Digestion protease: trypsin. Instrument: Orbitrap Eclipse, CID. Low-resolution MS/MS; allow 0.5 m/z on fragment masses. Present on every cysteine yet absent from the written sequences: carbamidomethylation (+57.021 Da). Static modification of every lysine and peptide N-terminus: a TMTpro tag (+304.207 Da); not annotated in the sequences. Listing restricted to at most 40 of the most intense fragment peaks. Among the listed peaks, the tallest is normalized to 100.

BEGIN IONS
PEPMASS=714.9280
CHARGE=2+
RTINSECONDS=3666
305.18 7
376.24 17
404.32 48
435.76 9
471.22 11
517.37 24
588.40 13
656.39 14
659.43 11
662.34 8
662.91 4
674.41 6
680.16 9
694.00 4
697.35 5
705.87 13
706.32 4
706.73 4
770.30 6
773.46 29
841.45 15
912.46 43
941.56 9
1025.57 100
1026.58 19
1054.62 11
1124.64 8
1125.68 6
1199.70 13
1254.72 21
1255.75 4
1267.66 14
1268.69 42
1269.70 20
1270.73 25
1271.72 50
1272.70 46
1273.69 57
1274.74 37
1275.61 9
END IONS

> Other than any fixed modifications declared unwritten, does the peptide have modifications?
None to report.

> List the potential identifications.
VIAANPALAER [confident]

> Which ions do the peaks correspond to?
y10 = 1025.57, b1 = 404.32, y9 = 912.46, b5 = 773.46, b2 = 517.37, b10 = 1254.72, y10 M+1 = 1026.58, a1 = 376.24, y8 = 841.45, y6 = 656.39, precursor-H2O^2 = 705.87, b3 = 588.40, y4-NH3 = 471.22, b4 = 659.43, b8 = 1054.62, b7 = 941.56, b9 = 1125.68, y7 = 770.30, b10 M+1 = 1255.75

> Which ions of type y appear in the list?
y6, y7, y8, y9 and y10.

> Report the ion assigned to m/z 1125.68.
m/z 1125.68 represents b9, namely the first 9 residues (VIAANPALA), charge 1+.

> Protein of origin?
Transcriptional regulator, TetR family (KY5_7261c, A0A291QKP6), residues 105 to 115.

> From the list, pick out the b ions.
b1, b2, b3, b4, b5, b7, b8, b9 and b10.